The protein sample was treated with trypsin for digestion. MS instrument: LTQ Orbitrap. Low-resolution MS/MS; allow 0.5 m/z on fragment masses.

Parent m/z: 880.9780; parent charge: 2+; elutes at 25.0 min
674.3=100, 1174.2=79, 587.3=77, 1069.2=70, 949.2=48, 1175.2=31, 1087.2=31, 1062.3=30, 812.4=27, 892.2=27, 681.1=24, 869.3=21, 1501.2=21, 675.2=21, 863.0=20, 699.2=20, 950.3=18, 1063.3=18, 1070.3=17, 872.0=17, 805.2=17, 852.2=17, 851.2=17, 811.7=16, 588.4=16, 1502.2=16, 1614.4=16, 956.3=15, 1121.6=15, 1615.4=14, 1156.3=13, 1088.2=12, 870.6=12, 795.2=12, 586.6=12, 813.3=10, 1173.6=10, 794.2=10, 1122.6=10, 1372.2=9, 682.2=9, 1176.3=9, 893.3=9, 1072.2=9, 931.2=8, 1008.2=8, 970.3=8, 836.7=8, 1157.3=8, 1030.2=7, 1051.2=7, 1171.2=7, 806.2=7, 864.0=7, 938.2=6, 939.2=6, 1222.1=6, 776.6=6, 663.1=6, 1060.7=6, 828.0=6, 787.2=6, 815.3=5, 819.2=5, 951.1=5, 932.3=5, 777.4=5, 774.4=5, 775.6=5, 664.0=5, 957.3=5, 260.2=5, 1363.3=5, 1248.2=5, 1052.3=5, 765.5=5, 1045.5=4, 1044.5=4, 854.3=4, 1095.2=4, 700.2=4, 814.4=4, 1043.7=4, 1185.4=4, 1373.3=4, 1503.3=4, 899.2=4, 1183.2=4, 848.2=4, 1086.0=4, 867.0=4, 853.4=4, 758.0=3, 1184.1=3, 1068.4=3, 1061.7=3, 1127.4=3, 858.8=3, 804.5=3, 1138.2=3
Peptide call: NVLASTIIGSMSPTELK, high, 99%
Mods: none | Share of listed intensity explained: 68% | Neutral mass: 1759.941 Da | Order taken from the database: N1-V2, L3-I7, P13-T14, E15-L16
Explained peaks: y5 (587.3), y5 iso1 (588.4), y6 (674.3), y6 iso1 (675.2), b7-18 (681.1), b7 (699.2), b7 iso1 (700.2), y15^2 (774.4), y7-18 (787.2), b8-18 (794.2), b8-17 (795.2), y7 (805.2), y7 iso1 (806.2), b8 (812.4), b8 iso1 (813.3), b9-18 (851.2), b9-17 (852.2), b9-17 iso1 (853.4), b9 (869.3), prec-18^2 (872.0), y8 (892.2), y8 iso1 (893.3), y9-18 (931.2), b10-18 (938.2), y9 (949.2), y9 iso1 (950.3), b10 (956.3), b10 iso1 (957.3), y10-18 (1044.5), y10 (1062.3), y10 iso1 (1063.3), b11-18 (1069.2), b11-18 iso1 (1070.3), b11 (1087.2), b11 iso1 (1088.2), b12-18 (1156.3), b12 (1174.2), b14 (1372.2), b14 iso1 (1373.3), b16 (1614.4), b16 iso1 (1615.4)